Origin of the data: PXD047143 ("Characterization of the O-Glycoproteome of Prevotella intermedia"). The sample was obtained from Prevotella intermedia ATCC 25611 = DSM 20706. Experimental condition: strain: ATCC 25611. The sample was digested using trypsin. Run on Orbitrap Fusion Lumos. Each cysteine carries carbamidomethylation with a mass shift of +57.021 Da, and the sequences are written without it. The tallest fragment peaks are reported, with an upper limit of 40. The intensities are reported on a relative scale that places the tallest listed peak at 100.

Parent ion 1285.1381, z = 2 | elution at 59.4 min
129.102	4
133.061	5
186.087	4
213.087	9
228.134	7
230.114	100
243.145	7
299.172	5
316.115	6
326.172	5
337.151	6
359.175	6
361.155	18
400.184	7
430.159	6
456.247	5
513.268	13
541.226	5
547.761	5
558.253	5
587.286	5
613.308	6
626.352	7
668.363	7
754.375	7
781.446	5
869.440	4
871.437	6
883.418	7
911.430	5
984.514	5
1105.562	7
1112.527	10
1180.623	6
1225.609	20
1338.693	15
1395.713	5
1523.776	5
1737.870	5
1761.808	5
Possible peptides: {"DAENKPVEGTAILGQVDILNMMPN": "99%"}
Monoisotopic mass: 2568.2564 Da
Error: +2.1 ppm
Matched intensity: 77%
Bonds covered: 14 of 23
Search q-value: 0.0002
Specificity: one end was not made by the enzyme
Stretches of unproven order: D1-E3, P6-V7, G9-A11, V16-D17, I18-M21
Fragment assignments: 133.061 = y1, 230.114 = y2, 361.155 = y3, 316.115 = b3, 430.159 = b4, 558.253 = b5, 754.375 = b7, 883.418 = b8, 1112.527 = b11, 1225.609 = b12, 613.308 = b12^2, 1338.693 = b13, 1395.713 = b14, 1523.776 = b15, 1737.870 = b17, 869.440 = b17^2, 213.087 = y2-NH3, 541.226 = b5-NH3, 186.087 = internal GQ, 228.134 = internal QV, 243.145 = internal NK, 299.172 = internal LGQ, 326.172 = internal PVE, 359.175 = internal LNM, 400.184 = internal GQVD, 456.247 = internal QVDI